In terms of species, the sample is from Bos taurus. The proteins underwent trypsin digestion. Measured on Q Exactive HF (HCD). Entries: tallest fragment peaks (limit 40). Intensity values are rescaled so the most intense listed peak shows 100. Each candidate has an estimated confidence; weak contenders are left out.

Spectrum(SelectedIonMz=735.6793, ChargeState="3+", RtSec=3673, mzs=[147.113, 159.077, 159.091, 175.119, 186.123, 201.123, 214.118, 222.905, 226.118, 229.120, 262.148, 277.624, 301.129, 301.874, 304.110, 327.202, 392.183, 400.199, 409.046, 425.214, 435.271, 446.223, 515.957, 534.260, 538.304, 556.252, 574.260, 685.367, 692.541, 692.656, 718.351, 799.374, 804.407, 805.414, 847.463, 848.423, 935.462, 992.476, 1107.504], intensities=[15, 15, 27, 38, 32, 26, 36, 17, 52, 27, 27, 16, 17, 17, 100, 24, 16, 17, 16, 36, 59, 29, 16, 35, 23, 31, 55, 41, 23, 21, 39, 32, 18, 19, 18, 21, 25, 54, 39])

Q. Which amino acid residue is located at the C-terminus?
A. Arginine, symbol R.

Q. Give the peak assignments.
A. 175.119 = y1, 262.148 = y2, 425.214 = y3, 538.304 = y4, 685.367 = y5, 848.423 = y6, 935.462 = y7, 992.476 = y8, 1107.504 = y9, 301.129 = b2, 574.260 = b5, 799.374 = b7, 556.252 = b5-H2O

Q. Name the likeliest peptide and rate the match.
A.
1. YHTTAPQLDADGSYFLYSR, probability 0.99